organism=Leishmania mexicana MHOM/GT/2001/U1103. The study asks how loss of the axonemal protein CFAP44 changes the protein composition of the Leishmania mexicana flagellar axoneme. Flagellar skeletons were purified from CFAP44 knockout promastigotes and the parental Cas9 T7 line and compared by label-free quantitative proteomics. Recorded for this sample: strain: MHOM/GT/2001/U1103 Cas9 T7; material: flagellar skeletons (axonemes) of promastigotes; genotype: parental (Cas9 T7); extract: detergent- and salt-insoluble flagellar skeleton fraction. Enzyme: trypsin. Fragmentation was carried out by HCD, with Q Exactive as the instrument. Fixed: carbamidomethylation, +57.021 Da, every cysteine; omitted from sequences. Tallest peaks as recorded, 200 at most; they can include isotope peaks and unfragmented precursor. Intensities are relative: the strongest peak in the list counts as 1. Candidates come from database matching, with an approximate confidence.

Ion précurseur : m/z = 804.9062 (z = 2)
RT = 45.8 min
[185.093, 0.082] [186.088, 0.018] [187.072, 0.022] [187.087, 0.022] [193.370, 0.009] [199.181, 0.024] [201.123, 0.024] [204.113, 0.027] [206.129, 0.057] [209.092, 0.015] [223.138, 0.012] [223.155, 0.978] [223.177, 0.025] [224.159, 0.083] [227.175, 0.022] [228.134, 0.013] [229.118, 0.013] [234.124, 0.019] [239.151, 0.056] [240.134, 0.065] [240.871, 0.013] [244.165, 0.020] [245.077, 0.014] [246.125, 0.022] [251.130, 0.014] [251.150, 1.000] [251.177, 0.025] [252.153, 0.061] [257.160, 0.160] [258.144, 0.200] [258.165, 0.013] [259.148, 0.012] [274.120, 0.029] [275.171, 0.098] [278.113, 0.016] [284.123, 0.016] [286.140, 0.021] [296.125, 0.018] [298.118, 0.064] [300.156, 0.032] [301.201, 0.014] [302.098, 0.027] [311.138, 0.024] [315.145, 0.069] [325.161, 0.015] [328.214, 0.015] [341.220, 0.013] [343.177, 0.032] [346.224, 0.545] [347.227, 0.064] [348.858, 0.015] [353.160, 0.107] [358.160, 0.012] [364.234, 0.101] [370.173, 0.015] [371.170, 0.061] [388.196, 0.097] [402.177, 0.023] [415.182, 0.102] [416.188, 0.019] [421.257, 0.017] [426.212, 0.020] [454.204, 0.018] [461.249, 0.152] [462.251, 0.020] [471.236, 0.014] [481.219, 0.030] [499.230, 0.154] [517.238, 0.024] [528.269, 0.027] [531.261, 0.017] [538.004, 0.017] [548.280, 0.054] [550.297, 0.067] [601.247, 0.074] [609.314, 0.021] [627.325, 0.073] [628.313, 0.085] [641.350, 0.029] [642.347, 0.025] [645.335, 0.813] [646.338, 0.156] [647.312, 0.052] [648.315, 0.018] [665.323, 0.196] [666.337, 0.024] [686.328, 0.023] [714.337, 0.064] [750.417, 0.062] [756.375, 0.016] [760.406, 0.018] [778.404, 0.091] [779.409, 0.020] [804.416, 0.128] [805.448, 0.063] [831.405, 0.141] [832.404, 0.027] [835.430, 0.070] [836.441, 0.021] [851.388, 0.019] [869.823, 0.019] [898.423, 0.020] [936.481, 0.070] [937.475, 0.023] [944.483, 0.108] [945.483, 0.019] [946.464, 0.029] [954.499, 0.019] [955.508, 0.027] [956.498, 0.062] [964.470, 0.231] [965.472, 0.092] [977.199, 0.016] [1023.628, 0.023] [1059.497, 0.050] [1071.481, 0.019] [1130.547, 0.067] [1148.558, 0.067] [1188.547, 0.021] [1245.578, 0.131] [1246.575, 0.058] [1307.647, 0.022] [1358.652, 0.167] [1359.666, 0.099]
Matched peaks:
275.171  y2
461.249  y3
548.280  y4
645.335  y5
831.405  y7
944.483  y8
1059.497  y9
1188.547  y10
1245.578  y11
1358.652  y12
251.150  b2
364.234  b3
421.257  b4
550.297  b5
665.323  b6
778.404  b7
835.430  b8
964.470  b9
531.261  b10(2+)
1148.558  b11
257.160  y2-H2O
258.144  y2-NH3
627.325  y5-H2O
628.313  y5-NH3
756.375  y6-H2O
346.224  b3-H2O
647.312  b6-H2O
760.406  b7-H2O
946.464  b9-H2O
1130.547  b11-H2O
223.155  a2
750.417  a7
936.481  a9
185.093  PS internal
187.072  GE internal
199.181  LL-CO internal
201.123  DI-CO internal
227.175  LL internal
229.118  DI internal
245.077  ED internal
246.125  SW-CO internal
274.120  SW internal
284.123  GEP internal
286.140  DIG internal
300.156  LGE internal
302.098  GED internal
315.145  WQ internal
353.160  PSW-H2O internal
358.160  EDI internal
371.170  PSW internal
402.177  SWQ internal
415.182  LGED internal
499.230  PSWQ internal
224.159  a2 isotope
252.153  b2 isotope
258.165  y2-H2O isotope
259.148  y2-NH3 isotope
347.227  b3-H2O isotope
416.188  LGED internal isotope
462.251  y3 isotope
646.338  y5 isotope
648.315  b6-H2O isotope
779.409  b7 isotope
832.404  y7 isotope
945.483  y8 isotope
965.472  b9 isotope
1246.575  y11 isotope
1359.666  y12 isotope
Ranking: {"HLLGEDIGEPSWQK": "near certain"}
Elemental formula: C72H109N19O23
Bonds covered: 11 of 13
Source protein: Uncharacterized protein (LMXM_34_2400, E9B6C0)
Location: 1177-1190
Precursor neutral mass: 1607.798 Da